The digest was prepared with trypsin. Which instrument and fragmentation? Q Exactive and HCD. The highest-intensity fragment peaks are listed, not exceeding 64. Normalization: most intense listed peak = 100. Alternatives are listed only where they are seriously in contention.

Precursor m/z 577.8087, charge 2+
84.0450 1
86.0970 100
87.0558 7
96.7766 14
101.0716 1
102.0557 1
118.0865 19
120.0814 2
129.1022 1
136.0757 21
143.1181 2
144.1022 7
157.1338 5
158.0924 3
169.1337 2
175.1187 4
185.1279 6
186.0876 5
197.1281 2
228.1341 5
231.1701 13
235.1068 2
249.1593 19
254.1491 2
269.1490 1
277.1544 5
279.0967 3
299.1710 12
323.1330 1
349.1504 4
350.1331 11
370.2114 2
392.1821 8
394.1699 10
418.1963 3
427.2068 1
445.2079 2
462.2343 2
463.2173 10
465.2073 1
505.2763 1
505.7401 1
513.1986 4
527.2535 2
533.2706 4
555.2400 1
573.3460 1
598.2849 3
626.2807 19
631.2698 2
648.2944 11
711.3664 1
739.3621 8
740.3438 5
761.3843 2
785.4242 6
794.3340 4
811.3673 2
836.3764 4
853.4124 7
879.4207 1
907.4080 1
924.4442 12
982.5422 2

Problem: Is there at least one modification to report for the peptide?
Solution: None.

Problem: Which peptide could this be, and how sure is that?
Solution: YLDYAINALV
Confidence in the match: 99%
Close rivals: none close

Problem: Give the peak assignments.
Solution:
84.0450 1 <unknown>
86.0970 100 <L/I immonium>
87.0558 7 <N immonium>
96.7766 14 <unknown>
101.0716 1 <unknown>
102.0557 1 <unknown>
118.0865 19 <y1>
120.0814 2 <unknown>
129.1022 1 <unknown>
136.0757 21 <Y immonium>
143.1181 2 <unknown>
144.1022 7 <unknown>
157.1338 5 <int. AI-28>
158.0924 3 <int. NA-28>
169.1337 2 <unknown>
175.1187 4 <unknown>
185.1279 6 <int. AI>
186.0876 5 <int. NA>
197.1281 2 <unknown>
228.1341 5 <int. IN>
231.1701 13 <y2>
235.1068 2 <int. YA>
249.1593 19 <a2>
254.1491 2 <unknown>
269.1490 1 <unknown>
277.1544 5 <b2>
279.0967 3 <int. DY>
299.1710 12 <int. AIN>
323.1330 1 <unknown>
349.1504 4 <unknown>
350.1331 11 <int. DYA>
370.2114 2 <int. AINA>
392.1821 8 <b3>
394.1699 10 <unknown>
418.1963 3 <unknown>
427.2068 1 <unknown>
445.2079 2 <unknown>
462.2343 2 <int. YAIN>
463.2173 10 <int. LDYA>
465.2073 1 <unknown>
505.2763 1 <unknown>
505.7401 1 <unknown>
513.1986 4 <unknown>
527.2535 2 <a4>
533.2706 4 <unknown>
555.2400 1 <b4>
573.3460 1 <unknown>
598.2849 3 <a5>
626.2807 19 <b5>
631.2698 2 <unknown>
648.2944 11 <unknown>
711.3664 1 <a6>
739.3621 8 <b6>
740.3438 5 <unknown>
761.3843 2 <unknown>
785.4242 6 <unknown>
794.3340 4 <unknown>
811.3673 2 <unknown>
836.3764 4 <b7-17>
853.4124 7 <b7>
879.4207 1 <unknown>
907.4080 1 <b8-17>
924.4442 12 <b8>
982.5422 2 <unknown>

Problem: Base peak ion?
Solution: The peak at m/z 86.0970 is assigned to L/I immonium, which represents the immonium ion of leucine or isoleucine.